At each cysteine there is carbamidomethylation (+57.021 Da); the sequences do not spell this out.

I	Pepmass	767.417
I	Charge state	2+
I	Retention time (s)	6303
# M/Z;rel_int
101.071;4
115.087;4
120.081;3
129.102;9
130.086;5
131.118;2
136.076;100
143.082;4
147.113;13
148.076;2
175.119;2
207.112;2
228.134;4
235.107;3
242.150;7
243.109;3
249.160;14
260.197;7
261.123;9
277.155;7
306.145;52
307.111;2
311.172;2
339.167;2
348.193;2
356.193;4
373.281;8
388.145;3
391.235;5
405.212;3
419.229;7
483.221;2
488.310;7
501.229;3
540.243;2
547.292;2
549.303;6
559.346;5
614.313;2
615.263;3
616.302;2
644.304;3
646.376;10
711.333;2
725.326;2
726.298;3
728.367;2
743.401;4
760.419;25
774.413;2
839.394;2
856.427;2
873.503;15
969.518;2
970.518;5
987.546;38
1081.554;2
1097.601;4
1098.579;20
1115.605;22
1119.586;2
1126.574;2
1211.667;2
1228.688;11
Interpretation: AAYLQNLNSADLLK
Match confidence: 99%
Molecular formula: C68H112N18O22; Calculated monoisotopic mass: 1532.8199 Da; Bonds covered: 12 of 13; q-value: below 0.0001; Taxon: Mus musculus; Neutral mass: 1532.819 Da
Marked peaks:
136.08 immonium Y
306.15 b3
987.55 y9
760.42 y7
1115.61 y10
1098.58 y10-NH3
873.50 y8
249.16 internal YL-CO
147.11 y1
1228.69 y11
646.38 y6
129.10 y1-H2O
373.28 y3
419.23 b4
277.16 internal YL
488.31 y4
242.15 internal LQ
260.20 y2
549.30 y10-H2O^2
391.24 a4
130.09 y1-NH3
559.35 y5
970.52 y9-NH3
101.07 immonium Q
356.19 internal LQN
143.08 b2
115.09 a2
1097.60 y10-H2O
228.13 internal NL
644.30 b6-NH3
388.15 internal NSAD
405.21 internal YLQ
235.11 internal AY
243.11 internal QN
348.19 internal AYL
207.11 internal AY-CO
547.29 b5
1211.67 y11-NH3
774.41 b7

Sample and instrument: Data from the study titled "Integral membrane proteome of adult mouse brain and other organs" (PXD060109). The sample is from Mus musculus. Conditions of this sample: genotype: wild type; material: skeletal muscle; extract: integral membrane fraction (carbonate-extracted); time: adult. The proteins were cleaved with trypsin.